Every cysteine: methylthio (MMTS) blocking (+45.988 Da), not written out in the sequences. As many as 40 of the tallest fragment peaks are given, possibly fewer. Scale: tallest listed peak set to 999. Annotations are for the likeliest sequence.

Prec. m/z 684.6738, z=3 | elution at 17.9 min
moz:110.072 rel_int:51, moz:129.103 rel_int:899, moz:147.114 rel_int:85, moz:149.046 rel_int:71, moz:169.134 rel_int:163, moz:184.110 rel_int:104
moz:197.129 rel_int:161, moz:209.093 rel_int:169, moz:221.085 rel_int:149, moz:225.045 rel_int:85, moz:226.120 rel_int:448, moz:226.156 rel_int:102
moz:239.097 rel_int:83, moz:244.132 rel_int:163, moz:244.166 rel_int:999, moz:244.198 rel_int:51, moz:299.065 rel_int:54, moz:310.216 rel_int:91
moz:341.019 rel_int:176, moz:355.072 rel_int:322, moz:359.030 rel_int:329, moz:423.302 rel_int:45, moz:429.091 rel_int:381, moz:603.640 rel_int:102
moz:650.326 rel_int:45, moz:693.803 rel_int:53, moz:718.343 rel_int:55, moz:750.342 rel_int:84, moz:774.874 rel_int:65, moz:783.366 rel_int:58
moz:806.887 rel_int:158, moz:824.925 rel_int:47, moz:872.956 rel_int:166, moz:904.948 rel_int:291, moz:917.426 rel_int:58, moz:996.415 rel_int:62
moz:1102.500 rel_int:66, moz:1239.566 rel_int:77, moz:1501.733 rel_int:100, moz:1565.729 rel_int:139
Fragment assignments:
mz,ion
147.114,y1 +K
244.166,y2 +P
917.426,y8
1102.500,y10 +GQ
1239.566,y11 +H
693.803,y12++ +M[Oxidation]
750.342,y13++ +I
806.887,y14++ +I
904.948,y16++ +PV
244.132,b2 +DK
129.103,y1-H2O
226.156,y2-H2O
718.343,y13-CH4SO++
226.120,b2-H2O
310.216,int. PVI
110.072,immonium H
Match: DKPVIIM[Oxidation]HGQDDTINDPK
Confidence: 99%
Molecular formula: C87H142N24O31S
Monoisotopic mass: 2050.9994 Da
Bonds covered: 9 of 17
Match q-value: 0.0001
Organism: Saccharomyces cerevisiae
Measured neutral mass: 2051.000 Da

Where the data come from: Biological source: Saccharomyces cerevisiae. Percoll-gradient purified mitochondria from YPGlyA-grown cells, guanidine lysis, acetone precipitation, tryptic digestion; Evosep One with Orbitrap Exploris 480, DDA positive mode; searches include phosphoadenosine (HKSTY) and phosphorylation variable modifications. Conditions of this sample: material: mitochondria; method: Orbitrap Exploris 480, DDA positive mode. The digesting enzyme was trypsin.